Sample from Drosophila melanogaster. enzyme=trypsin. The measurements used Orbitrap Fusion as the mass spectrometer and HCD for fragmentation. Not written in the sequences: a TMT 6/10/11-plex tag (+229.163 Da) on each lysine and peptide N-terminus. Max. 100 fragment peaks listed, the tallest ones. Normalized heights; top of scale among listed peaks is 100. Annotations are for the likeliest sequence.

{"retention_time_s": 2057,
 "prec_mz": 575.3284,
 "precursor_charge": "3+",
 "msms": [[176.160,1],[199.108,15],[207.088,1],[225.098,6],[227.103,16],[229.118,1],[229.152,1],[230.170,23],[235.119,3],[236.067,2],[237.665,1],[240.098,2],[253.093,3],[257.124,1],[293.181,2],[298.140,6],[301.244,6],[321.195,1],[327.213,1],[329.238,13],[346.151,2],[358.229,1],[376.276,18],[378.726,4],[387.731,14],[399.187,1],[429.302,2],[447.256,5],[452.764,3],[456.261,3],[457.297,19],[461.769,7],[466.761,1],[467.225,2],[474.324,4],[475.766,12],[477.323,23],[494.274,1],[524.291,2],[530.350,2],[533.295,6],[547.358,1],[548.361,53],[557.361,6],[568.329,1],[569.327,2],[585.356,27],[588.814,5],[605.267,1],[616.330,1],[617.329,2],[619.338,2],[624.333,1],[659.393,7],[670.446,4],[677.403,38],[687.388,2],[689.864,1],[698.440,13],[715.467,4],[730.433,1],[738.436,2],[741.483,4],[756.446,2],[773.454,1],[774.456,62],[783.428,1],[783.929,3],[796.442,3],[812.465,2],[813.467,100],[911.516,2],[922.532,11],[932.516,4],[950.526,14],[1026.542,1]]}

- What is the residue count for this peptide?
  Its length is 11 residues.

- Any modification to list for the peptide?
  No.

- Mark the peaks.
  - b5, 813.467
- y5, 774.456
- y3, 548.361
- y4, 677.403
- b3, 585.356
- y2, 477.323
- whole tag, 230.170
- b2, 457.297
- y1, 376.276
- internal PE, 227.103
- internal PE-CO, 199.108
- b6, 950.526
- y5++, 387.731
- b1, 329.238
- b4, 698.440
- b6++, 475.766
- a6, 922.532
- y4-H2O, 659.393
- a1, 301.244
- internal DH-CO, 225.098
- a3, 557.361
- internal PEA, 298.140
- y6-H2O++, 447.256
- b8++, 588.814
- a4, 670.446
- y5-H2O++, 378.726
- b6-H2O, 932.516
- internal DH, 253.093
- internal HP, 235.119
- b5-NH3, 796.442
- y6++, 456.261
- b7++, 524.291
- y5-H2O, 756.446
- y3-H2O, 530.350
- y6, 911.516
- prec-H2O+++, 569.327
- a2, 429.302
- b9++, 624.333
- y7, 1026.542
- internal QQ, 257.124
- b6-H2O++, 466.761
- internal LD, 229.118
- internal PEAT, 399.187
- b3-NH3, 568.329
- y10-NH3++, 689.864

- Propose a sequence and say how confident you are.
  VQQLDHPEATK - 99%

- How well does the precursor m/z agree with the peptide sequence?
  m/z calculated: 575.3296. Resulting error: -2.1 ppm.

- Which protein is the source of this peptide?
  Geranylgeranyl pyrophosphate synthase (qm, O61539), residues 115 to 125.

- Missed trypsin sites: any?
  The peptide contains none.